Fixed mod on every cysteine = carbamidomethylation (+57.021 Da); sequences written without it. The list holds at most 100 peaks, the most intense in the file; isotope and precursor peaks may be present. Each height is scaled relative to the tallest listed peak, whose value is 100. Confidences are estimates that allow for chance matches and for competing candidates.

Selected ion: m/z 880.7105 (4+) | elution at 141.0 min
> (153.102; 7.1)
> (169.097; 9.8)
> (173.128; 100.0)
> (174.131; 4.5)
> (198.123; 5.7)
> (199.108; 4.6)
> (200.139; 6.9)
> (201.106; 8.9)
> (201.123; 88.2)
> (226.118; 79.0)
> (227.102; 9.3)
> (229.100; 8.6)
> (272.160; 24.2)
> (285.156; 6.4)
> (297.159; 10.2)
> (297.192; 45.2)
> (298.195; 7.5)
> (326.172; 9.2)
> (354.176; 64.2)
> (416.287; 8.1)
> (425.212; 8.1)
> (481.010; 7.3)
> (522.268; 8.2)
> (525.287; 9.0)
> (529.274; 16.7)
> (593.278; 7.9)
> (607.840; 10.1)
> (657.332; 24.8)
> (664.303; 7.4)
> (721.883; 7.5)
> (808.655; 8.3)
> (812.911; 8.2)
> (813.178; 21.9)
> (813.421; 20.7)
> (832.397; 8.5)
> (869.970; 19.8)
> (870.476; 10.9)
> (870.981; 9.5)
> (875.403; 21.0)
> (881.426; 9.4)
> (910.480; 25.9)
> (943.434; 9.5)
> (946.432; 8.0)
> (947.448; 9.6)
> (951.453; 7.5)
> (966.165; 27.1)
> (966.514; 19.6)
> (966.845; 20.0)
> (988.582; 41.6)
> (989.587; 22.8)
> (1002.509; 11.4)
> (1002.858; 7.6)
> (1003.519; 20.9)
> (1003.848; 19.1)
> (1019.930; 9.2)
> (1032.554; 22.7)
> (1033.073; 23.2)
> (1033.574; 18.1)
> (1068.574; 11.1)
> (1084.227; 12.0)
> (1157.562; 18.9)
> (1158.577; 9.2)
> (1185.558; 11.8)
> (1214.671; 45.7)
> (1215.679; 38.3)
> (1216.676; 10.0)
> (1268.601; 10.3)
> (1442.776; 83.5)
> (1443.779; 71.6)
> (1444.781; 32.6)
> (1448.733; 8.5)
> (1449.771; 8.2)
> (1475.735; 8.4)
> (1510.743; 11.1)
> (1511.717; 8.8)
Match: TVAPQQPAPQHTEAPVEPAKPMPEPSLFQGLVK
Probability correct: 0.90
PTMs: none; Elemental formula: C159H251N41O47S; Mass error: -2.9 ppm; Share of listed intensity explained: 55%; Bond coverage: 8 of 32; Source protein: Ribonuclease E (rne, Q9HZM8); Protein positions: 527-559; Taxon: Pseudomonas aeruginosa; Neutral mass: 3518.813 Da
Peaks accounted for: 173.128 (a2), 174.131 (a2 iso1), 201.123 (b2), 272.160 (b3), 297.192 (internal-PAK), 298.195 (internal-PAK iso1), 326.172 (internal-PVE), 354.176 (internal-PQQ), 416.287 (y4), 425.212 (internal-APQQ), 522.268 (internal-PQQPA), 525.287 (internal-PAKPM), 607.840 (y11^2), 664.303 (internal-PQHTEA), 721.883 (y13^2), 869.970 (y16^2), 870.476 (y16^2 iso1), 870.981 (y16^2 iso2), 988.582 (y9), 989.587 (y9 iso1), 1032.554 (y19^2), 1214.671 (y11), 1215.679 (y11 iso1), 1216.676 (y11 iso2), 1442.776 (y13), 1443.779 (y13 iso1), 1444.781 (y13 iso2)

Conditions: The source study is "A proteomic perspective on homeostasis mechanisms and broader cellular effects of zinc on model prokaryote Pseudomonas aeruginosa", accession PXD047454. The sample was obtained from Pseudomonas aeruginosa PAO1. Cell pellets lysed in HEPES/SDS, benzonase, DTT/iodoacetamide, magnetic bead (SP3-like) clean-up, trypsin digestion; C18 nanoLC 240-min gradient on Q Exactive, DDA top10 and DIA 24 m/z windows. The sample: material: cells; medium: M9 minimal medium; time: 16 h (mid-log phase). Peptides were generated by digestion with trypsin. The experiment used Q Exactive as its mass spectrometer.